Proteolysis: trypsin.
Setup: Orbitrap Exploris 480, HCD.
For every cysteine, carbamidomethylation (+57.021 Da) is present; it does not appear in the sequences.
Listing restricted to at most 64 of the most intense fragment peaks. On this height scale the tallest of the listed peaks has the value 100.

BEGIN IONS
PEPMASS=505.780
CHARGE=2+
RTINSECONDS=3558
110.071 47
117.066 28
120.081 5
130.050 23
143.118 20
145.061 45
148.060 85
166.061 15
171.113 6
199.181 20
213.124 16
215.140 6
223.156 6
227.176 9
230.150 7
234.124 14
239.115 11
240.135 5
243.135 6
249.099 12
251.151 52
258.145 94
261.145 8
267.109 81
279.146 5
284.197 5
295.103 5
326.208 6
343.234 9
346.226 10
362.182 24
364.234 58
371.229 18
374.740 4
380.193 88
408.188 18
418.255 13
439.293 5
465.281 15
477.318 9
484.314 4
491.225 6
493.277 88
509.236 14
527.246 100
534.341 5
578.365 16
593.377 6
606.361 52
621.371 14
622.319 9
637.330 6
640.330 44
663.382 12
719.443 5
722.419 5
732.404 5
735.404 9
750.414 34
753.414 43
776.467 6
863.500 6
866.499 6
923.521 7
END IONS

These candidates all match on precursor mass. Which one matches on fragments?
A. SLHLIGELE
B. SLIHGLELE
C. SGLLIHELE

(C)
How many b and y ions does each candidate match? 6 for A, 6 for B and 14 for C.

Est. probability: 0.99
Identified fragments:
110.071  immonium H
117.066  a2
130.050  y1-H2O
143.118  int(GL-CO)
145.061  b2
148.060  y1
171.113  int(GL)
199.181  int(LL-CO)
223.156  int(IH-CO)
227.176  int(LL)
230.150  a3
239.115  int(HE-CO)
240.135  b3-H2O
243.135  y2-H2O
249.099  int(HE-H2O)
251.151  int(IH)
258.145  b3
261.145  y2
267.109  int(HE)
284.197  int(GLL)
343.234  a4
362.182  int(IHE-H2O)
364.234  int(LIH)
371.229  b4
380.193  int(IHE)
477.318  int(LLIH)
484.314  b5
493.277  int(LIHE)
509.236  y4-H2O
527.246  y4
593.377  a6
621.371  b6
622.319  y5-H2O
640.330  y5
722.419  a7
732.404  b7-H2O
735.404  y6-H2O
750.414  b7
753.414  y6
863.500  b8
866.499  y7
923.521  y8